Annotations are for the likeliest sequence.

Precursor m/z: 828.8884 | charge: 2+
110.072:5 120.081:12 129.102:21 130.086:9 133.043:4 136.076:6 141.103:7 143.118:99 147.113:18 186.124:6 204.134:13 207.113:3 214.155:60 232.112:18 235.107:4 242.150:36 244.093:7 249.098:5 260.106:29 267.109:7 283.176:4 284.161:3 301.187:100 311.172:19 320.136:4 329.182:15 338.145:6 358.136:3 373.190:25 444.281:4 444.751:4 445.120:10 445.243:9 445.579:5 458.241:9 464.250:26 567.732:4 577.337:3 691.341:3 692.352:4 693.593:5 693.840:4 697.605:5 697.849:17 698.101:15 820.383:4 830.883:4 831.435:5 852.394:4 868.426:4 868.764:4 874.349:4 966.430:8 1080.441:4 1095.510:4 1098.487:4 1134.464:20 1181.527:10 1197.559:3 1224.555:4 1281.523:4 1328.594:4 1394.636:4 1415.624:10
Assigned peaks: 147.11 = y1 +K, 204.13 = y2 +G, 301.19 = y3 +P, 464.25 = y4 +Y, 577.34 = y5 +I, 852.39 = y7 +C[Carbamidomethyl]D, 966.43 = y8 +N, 1181.53 = y10 +SQ, 1328.59 = y11 +F, 1415.62 = y12 +S, 242.15 = b2 +[Carbamidomethyl]-IA, 329.18 = b3 +S, 691.34 = b6 +FSQ, 1080.44 = b9 +NC[Carbamidomethyl]D, 129.10 = y1-H2O, 130.09 = y1-NH3, 186.12 = y2-H2O, 283.18 = y3-H2O, 284.16 = y3-NH3, 311.17 = b3-H2O, 458.24 = b4-H2O, 143.12 = a1, 214.16 = a2, 207.11 = SF-CO internal, 235.11 = SF internal, 120.08 = Imm-F, 133.04 = Imm-C(cam), 136.08 = Imm-Y
Top hit: [Carbamidomethyl]-IASFSQNC[Carbamidomethyl]DIYPGK (70%); else something unlisted (30%)

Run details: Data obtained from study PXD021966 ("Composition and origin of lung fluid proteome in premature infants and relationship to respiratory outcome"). Material from Homo sapiens was analysed. The sample: material: blood plasma; clinical group: intubated premature infant with lung injury. Proteins were digested with trypsin. The spectra come from Q Exactive, and fragmentation was by HCD.